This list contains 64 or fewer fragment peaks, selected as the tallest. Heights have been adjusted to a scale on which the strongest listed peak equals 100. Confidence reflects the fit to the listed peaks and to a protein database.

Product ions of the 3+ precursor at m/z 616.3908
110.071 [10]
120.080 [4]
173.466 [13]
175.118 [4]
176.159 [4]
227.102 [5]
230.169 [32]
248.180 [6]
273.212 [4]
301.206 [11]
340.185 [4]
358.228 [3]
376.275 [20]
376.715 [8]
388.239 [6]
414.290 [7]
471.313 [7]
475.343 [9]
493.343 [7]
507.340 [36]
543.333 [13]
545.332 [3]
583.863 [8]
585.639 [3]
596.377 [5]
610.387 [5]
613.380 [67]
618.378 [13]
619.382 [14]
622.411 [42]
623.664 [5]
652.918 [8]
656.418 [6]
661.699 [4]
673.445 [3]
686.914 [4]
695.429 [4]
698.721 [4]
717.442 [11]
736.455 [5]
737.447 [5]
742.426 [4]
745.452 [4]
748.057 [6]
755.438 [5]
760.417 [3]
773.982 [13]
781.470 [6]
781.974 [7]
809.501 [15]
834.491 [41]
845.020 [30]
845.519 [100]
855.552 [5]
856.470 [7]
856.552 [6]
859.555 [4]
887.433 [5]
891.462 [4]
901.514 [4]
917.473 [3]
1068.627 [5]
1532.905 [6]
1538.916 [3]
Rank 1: (+229.16)-AIELK(+229.16)PDFVK(+229.16) - almost certain
Modifications: a TMT 6/10/11-plex tag on the N-terminus, a TMT 6/10/11-plex tag on K5 and a TMT 6/10/11-plex tag on K10
Calculated monoisotopic mass: 1846.1537 Da
Precursor error: -1.7 ppm
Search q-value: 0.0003
Protein match: Serine/threonine-protein phosphatase (CTHT_0028160, G0S7H5)
Protein positions: 218-227
Organism: Chaetomium thermophilum
Neutral mass: 1846.151 Da
Residues the ladder does not order: P6-D7
Matched peaks:
y1	376.28
y2	475.34
y3	622.41
y5	834.49
y6++	596.38
y7++	652.92
y8++	717.44
y9++	773.98
b1	301.21
b2	414.29
b3	543.33
b4	656.42
b5++	507.34
b7++	613.38
b8++	686.91
b9++	736.46
a1	273.21
prec-H2O+++	610.39
Imm-F	120.08
whole tag	230.17

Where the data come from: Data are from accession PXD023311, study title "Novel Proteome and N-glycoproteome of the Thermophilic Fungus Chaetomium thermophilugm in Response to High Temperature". This one is from Thermochaetoides thermophila. Experimental condition: strain: CGMCC 3.17990; material: mycelium; medium: CCM medium; time: 3 days growth; temperature: 30, 50 and 55 °C mixed in one TMT set; fraction: 12. Enzyme used for proteolysis: trypsin. Instrument: Q Exactive Plus (fragmentation by HCD).